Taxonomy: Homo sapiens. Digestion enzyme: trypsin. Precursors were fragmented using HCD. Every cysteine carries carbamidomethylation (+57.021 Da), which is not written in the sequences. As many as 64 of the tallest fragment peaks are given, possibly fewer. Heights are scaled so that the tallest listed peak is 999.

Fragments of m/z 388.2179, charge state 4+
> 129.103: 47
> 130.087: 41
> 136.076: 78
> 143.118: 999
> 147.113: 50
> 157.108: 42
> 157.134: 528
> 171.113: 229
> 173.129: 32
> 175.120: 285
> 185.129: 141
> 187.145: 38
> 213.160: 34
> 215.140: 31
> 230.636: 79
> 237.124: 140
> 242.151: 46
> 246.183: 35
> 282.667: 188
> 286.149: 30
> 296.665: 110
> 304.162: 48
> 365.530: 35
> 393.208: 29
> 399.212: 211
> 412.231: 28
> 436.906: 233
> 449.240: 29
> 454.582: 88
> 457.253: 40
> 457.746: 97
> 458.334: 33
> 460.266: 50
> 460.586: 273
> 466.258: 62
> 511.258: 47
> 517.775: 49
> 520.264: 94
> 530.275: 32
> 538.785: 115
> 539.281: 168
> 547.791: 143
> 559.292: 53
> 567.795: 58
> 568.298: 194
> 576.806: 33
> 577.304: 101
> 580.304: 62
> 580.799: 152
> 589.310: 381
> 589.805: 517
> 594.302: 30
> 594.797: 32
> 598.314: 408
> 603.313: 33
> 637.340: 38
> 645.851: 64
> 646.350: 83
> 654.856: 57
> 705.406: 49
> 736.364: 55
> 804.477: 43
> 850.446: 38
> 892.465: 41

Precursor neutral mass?
The calculation (m/z − 1.00728) × 4 returns 1548.842 Da.

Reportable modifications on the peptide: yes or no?
Modifications to report: none.

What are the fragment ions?
175.12	y1+ +R
304.16	y2+ +E
460.27	y3+ +R
230.64	y3++
466.26	y7++
547.79	y8++ +Y
365.53	y8+++
598.31	y9++ +T
399.21	y9+++
654.86	y10++ +L
436.91	y10+++
460.59	y11+++ +A
171.11	b2+ +GL
242.15	b3+ +A
157.11	y1-H2O+
286.15	y2-H2O+
457.25	y7-H2O++
457.75	y7-NH3++
538.79	y8-H2O++
539.28	y8-NH3++
589.31	y9-H2O++
589.81	y9-NH3++
645.85	y10-H2O++
143.12	a2+
157.13	internal LA-CO
185.13	internal LA
187.15	internal LT-CO
215.14	internal LT
449.24	internal ALTY
136.08	imm(Y)
646.35	y10-H2O++ iso1

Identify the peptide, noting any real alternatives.
GLALTYSLRDRER (confident, 99%)